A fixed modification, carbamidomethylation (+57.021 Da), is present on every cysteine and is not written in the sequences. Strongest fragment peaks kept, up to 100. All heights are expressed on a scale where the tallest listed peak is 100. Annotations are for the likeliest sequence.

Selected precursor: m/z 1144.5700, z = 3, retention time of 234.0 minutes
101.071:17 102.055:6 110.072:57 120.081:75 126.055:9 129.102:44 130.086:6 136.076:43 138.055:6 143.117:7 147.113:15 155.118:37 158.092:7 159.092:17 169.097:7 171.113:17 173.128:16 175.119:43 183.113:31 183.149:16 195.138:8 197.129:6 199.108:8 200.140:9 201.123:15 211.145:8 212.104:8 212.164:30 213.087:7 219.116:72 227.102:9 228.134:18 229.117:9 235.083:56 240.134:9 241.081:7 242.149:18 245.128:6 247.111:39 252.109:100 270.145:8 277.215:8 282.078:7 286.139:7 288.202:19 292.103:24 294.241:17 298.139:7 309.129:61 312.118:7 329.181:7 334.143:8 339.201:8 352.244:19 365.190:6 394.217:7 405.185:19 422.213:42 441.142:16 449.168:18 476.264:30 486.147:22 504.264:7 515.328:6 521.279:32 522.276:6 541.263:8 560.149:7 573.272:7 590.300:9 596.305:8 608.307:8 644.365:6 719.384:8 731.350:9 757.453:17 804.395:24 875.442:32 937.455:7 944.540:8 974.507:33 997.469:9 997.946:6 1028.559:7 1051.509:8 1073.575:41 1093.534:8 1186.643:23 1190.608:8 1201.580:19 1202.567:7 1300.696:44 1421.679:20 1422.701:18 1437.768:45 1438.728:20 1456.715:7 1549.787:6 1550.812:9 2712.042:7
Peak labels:
b2: 252.11
immonium F: 120.08
b3: 309.13
immonium H: 110.07
b2-NH3: 235.08
y12: 1437.77
y11: 1300.70
immonium Y: 136.08
y1: 175.12
b4: 422.21
y9: 1073.58
y8: 974.51
b5: 521.28
y7: 875.44
y6: 804.40
b3-NH3: 292.10
y10: 1186.64
b4-NH3: 405.19
int(NL): 228.13
int(IQ): 242.15
immonium Q: 101.07
int(GL): 171.11
int(VE-CO): 201.12
int(VE): 229.12
b6-H2O: 590.30
int(NL-CO): 200.14
b6: 608.31
y12++: 719.38
int(GL-CO): 143.12
b5-NH3: 504.26
int(VGE): 286.14
a4: 394.22
y1-NH3: 158.09
y4: 515.33
y5: 644.37
int(IHN): 365.19
immonium E: 102.06
Best hit: NHGLVSVGESVEEAFYYIHNLVVACEIQVR
Est. probability: 99%
Modifications: only the fixed ones | Molecular formula: C153H235N41O47S | Mass error: -2.9 ppm | Matched intensity: 53% | Protein match: Alpha-adducin (ADD1, P35611) | Position in protein: 301-330 | Precursor neutral mass: 3430.688 Da

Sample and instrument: Biological source: Homo sapiens. The sample: material: peripheral blood mononuclear cells; treatment: untreated control; extract: nuclear proteins; method: Q Exactive LC-MS/MS. Enzyme: trypsin. The fragmentation method was HCD.